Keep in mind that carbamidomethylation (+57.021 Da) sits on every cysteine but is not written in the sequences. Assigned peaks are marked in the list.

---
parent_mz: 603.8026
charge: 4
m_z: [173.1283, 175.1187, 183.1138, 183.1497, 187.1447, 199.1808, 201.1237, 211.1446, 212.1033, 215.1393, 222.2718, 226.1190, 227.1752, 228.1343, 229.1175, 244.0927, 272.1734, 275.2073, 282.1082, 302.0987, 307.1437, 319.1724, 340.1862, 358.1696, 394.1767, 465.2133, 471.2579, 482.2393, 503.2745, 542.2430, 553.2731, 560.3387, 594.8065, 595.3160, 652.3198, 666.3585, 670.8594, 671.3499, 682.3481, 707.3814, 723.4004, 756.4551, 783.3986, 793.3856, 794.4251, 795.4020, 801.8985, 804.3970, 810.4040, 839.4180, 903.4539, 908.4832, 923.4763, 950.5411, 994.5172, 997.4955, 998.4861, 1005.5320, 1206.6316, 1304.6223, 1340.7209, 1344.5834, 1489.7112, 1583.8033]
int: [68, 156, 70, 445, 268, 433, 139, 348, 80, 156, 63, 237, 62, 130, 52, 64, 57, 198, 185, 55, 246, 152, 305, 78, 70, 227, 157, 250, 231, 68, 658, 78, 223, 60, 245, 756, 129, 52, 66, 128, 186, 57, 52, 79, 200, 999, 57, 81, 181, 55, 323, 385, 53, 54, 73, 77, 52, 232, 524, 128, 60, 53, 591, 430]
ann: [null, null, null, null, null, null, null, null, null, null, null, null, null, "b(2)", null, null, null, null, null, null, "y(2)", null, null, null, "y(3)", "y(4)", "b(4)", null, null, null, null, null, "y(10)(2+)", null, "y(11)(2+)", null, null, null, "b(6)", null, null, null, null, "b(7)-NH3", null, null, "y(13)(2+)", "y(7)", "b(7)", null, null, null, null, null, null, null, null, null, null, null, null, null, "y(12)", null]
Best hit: LNKDPNQLWDLDRPLEASCK
Confidence: 0.99
Other contenders: none found
PTMs: only the fixed ones; Error: -3.7 ppm; Backbone bonds with an ion: 11 of 19; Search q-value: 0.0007; From protein: threonine--tRNA ligase (BJF96_g10017, A0A2J8FLJ8); Residues: 127-146; Organism: Verticillium dahliae; Observed mass: 2411.181 Da; Order taken from the database: L1-N2, K3-D4, P5-N6, L11-R13, P14-E16, C19-K20

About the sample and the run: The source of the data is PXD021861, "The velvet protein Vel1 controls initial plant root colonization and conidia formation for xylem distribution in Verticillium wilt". Material from Verticillium dahliae JR2 was analysed. The study characterises the four velvet proteins of the plant-pathogenic fungus Verticillium dahliae (Vel1, Vel2, Vel3, Vos1) in development, secondary metabolism and tomato infection. For the proteomics part, GFP-tagged velvet proteins were affinity-purified from vegetative mycelium with GFP-Trap beads and compared with free GFP and wild-type controls to find interaction partners. Experimental condition: strain: JR2; material: mycelium; medium: potato dextrose medium; time: 72 h growth; extract: GFP-Trap affinity pull-down. The proteins underwent trypsin digestion. Spectra from Q Exactive HF. Peaks come from MaxQuant's processed lists, in which most multiply charged fragments are given as 1+.